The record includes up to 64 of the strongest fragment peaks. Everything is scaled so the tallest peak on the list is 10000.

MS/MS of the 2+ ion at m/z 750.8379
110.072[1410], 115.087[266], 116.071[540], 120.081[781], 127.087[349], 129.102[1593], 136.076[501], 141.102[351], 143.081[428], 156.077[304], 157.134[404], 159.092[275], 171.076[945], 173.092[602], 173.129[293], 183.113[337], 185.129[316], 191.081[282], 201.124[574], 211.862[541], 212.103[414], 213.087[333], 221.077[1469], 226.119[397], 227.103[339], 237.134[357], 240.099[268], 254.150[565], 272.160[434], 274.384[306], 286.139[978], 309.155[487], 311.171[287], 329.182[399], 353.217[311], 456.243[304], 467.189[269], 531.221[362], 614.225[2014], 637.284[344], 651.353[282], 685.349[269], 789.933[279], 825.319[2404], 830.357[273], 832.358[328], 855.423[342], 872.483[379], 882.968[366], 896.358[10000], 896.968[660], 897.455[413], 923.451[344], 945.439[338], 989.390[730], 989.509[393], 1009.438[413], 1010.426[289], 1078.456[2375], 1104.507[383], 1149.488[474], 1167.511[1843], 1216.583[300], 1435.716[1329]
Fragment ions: 221.077: y2 +SD, 237.134: b2 +HV, 467.189: b4 +DD, 614.225: b5 +M[Oxidation], 825.319: b7 +PN, 896.358: b8 +A, 1009.438: b9 +L, 1167.511: b11 +SA, 832.358: b8-CH4SO, 945.439: b9-CH4SO, 1078.456: b10-H2O, 157.134: int. AL-CO, 173.129: int. LS-CO, 183.113: int. LS-H2O, 185.129: int. AL, 201.124: int. LS, 212.103: int. PN, 254.150: int. ALS-H2O, 272.160: int. ALS, 110.072: H immonium
Rank 1: HVDDM[Oxidation]PNALSALSD (99%)
Elemental formula: C61H97N17O25S | Bonds covered: 8 of 13 | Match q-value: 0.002 | Protein match: Hemoglobin subunit alpha (HBA1, P69905) | Residues: 73-86 | Measured neutral mass: 1499.661 Da

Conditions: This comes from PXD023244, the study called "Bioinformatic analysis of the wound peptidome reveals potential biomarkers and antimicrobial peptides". In terms of species, the sample is from Homo sapiens. Sample conditions: material: wound fluid; method: Q Exactive HF-X, label free, data-dependent acquisition. Digestion enzyme: none used.